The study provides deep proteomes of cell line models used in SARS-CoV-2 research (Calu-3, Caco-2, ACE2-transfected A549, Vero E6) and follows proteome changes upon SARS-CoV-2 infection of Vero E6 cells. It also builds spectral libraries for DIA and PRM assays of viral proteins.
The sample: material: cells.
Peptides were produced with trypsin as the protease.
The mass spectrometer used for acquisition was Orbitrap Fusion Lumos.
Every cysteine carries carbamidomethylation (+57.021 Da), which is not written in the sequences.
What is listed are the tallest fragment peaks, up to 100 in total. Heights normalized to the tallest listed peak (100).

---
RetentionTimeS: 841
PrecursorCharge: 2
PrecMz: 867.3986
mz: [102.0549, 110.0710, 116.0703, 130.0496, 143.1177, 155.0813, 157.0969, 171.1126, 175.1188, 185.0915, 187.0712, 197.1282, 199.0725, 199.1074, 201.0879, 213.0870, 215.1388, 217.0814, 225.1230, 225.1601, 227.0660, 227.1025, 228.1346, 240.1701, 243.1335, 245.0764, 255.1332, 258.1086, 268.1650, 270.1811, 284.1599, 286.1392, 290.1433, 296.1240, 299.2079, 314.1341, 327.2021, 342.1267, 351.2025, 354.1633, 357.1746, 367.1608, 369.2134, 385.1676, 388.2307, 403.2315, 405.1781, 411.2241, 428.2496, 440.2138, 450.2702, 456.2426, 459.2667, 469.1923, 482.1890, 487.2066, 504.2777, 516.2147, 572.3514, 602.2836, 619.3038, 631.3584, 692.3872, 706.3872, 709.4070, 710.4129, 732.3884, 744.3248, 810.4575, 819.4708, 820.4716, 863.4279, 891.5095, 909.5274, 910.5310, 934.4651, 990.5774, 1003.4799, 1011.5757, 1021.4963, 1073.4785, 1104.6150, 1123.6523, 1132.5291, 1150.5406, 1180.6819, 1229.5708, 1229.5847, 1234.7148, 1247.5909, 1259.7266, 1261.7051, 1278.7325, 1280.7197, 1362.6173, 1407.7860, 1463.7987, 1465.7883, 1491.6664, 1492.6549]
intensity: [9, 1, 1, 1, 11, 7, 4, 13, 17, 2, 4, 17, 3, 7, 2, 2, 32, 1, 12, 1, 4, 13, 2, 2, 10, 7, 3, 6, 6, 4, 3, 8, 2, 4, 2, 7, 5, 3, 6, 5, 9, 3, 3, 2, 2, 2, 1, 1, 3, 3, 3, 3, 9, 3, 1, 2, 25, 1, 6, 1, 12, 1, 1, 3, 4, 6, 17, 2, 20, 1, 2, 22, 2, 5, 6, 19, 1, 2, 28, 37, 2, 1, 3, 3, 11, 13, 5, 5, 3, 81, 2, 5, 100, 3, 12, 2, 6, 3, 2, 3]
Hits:
#1 ELEDPESAMLDTLDR, firm, 99%
Modified residues: none; Error: +0.1 ppm; Intensity explained: 50%; Backbone bonds with an ion: 13 of 14; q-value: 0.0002; Observed mass: 1732.783 Da; Stretches of unproven order: E1-L2
Peak assignments:
y1: 175.1188
y2: 290.1433
y3: 403.2315
y4: 504.2777
y5: 619.3038
y6: 732.3884
y7: 863.4279
y8: 934.4651
y9: 1021.4963
y10: 1150.5406
y11: 1247.5909
y12: 1362.6173
y13: 1491.6664
b2: 243.1335
b4: 487.2066
y5-17: 602.2836
y9-18: 1003.4799
y10-18: 1132.5291
y11-18: 1229.5847
b2-18: 225.1230
b3-18: 354.1633
b4-18: 469.1923
a1: 102.0549
a2: 215.1388
int DP-28: 185.0915
int ES-18: 199.0725
int PE-28: 199.1074
int DP: 213.0870
int ES: 217.0814
int ED-18: 227.0660
int PE: 227.1025
int ED: 245.0764
int PES-18: 296.1240
int PES: 314.1341
int EDP: 342.1267
int PESAM: 516.2147